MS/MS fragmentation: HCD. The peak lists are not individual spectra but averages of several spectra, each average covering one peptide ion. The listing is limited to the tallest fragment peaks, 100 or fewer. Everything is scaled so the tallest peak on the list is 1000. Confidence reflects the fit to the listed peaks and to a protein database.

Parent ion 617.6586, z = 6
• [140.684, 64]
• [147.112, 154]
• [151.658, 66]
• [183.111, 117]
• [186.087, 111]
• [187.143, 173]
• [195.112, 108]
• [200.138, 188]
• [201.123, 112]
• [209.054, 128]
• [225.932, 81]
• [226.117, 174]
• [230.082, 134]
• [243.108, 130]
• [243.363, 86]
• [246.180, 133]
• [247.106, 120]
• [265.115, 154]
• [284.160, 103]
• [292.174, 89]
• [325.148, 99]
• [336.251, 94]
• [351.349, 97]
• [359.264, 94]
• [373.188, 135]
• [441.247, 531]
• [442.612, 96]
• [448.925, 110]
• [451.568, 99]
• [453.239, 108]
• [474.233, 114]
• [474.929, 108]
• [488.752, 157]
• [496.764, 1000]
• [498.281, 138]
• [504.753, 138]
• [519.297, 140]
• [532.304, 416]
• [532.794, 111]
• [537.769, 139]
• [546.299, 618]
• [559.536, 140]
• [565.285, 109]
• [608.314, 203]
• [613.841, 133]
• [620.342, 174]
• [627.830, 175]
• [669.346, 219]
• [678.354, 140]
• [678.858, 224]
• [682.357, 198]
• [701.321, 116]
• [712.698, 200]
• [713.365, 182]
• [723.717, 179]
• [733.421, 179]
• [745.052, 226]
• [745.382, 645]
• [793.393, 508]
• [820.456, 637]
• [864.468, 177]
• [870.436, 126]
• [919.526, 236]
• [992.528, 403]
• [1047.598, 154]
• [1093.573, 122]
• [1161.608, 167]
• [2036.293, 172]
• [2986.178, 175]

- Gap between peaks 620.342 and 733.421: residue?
  Gap 113.079: leucine or isoleucine (L/I), residue mass 113.084.

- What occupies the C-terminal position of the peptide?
  Lysine [K].

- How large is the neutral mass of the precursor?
  Result 3699.908 Da; calc: (m/z − 1.00728) × 6.

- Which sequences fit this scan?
  AKGQPREPQVYTLPPSREEM[Oxidation]TKNQVSLTC[Carbamidomethyl]LVK (probable, 85%); alternatively AKGQPREPQVYTLP[Oxidation]PSREEMTKNQVSLTC[Carbamidomethyl]LVK (outside chance, 5%); alternatively AKGQPREPQVYTLPP[Oxidation]SREEMTKNQVSLTC[Carbamidomethyl]LVK (outside chance, 5%)
Same sequence; the site is what is uncertain.

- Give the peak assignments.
  147.11 y1 +K; 246.18 y2 +V; 359.26 y3 +L; 519.30 y4 +C[Carbamidomethyl]; 620.34 y5 +T; 733.42 y6 +L; 820.46 y7 +S; 919.53 y8 +V; 712.70 y18(3+); 745.05 y19(3+) +P; 200.14 b2 +AK; 864.47 b8; 992.53 b9 +Q; 496.76 b9(2+); 546.30 b10(2+) +V; 627.83 b11(2+) +Y; 678.35 b12(2+) +T; 183.11 b2-NH3; 669.35 b12-H2O(2+); 186.09 int(GQ); 195.11 int(PP); 201.12 int(SL); 226.12 int(QP); 243.11 int(NQ); 247.11 int(YT-H2O); 265.12 int(YT); 373.19 int(SRE); 474.23 int(TC[Carbamidomethyl]LV); 608.31 int(PREPQ); 678.86 b12(2+) isotope

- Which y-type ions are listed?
  y1, y2, y3, y4, y5, y6, y7, y8, y18 and y19.

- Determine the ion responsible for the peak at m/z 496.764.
  m/z 496.764: b9(2+), the first 9 residues (AKGQPREPQ), charge 2+.

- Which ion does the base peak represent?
  You are looking at b9(2+) at m/z 496.764, which corresponds to the first 9 residues (AKGQPREPQ), charge 2+.

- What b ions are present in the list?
  b2, b8, b9, b10, b11 and b12.